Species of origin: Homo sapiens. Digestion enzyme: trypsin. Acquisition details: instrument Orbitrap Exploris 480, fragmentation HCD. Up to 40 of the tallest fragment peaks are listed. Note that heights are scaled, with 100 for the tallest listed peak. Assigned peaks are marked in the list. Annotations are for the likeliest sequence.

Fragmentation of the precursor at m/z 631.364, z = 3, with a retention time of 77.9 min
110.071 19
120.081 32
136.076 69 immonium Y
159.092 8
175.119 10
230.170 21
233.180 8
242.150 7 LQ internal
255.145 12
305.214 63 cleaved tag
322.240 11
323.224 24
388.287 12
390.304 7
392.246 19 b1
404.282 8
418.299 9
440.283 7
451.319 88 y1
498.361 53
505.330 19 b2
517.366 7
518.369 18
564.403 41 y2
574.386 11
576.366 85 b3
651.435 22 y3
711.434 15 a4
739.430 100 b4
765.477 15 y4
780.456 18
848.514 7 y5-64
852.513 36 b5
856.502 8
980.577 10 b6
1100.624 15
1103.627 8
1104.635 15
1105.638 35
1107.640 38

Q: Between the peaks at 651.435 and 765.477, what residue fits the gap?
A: The observed gap, 114.042, agrees with the residue mass of asparagine (N), 114.043.

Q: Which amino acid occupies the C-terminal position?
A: K, that is, lysine.

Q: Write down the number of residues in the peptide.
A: 11 residues.

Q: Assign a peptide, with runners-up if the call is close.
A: (+304.21)-SIAYLQM(+15.99)NSLK(+304.21)
Estimated confidence: very high, 99%

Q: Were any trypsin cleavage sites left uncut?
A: No, none.